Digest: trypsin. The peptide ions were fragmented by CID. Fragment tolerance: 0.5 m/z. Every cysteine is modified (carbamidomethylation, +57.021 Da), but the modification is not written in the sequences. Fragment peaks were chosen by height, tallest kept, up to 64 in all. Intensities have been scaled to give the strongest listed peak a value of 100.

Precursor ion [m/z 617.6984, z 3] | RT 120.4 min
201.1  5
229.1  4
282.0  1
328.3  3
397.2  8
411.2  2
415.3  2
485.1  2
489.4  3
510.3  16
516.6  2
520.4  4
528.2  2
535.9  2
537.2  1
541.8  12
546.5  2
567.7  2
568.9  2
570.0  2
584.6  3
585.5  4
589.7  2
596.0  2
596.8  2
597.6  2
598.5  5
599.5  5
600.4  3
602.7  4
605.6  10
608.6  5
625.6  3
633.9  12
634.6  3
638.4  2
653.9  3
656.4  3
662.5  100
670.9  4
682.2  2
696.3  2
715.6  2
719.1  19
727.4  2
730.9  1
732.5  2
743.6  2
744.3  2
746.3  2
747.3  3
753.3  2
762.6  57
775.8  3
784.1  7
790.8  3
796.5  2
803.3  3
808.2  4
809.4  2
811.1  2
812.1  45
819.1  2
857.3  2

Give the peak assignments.
y12++ 662.5
y14++ 762.6
y15++ 812.1
y13++ 719.1
b5-H2O 510.3
y11++ 633.9
y15+++ 541.8
b4-H2O 397.2
y10++ 598.5
y5 602.7
b2 229.1
y9++ 520.4
b3 328.3
y4 489.4
b7 656.4
b13++ 682.2
b7-H2O 638.4

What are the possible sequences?
DIVSIGARPINLLNSLR [confident]

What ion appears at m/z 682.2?
m/z 682.2 is due to b13++, that is, the first 13 residues (DIVSIGARPINLL), charge 2+.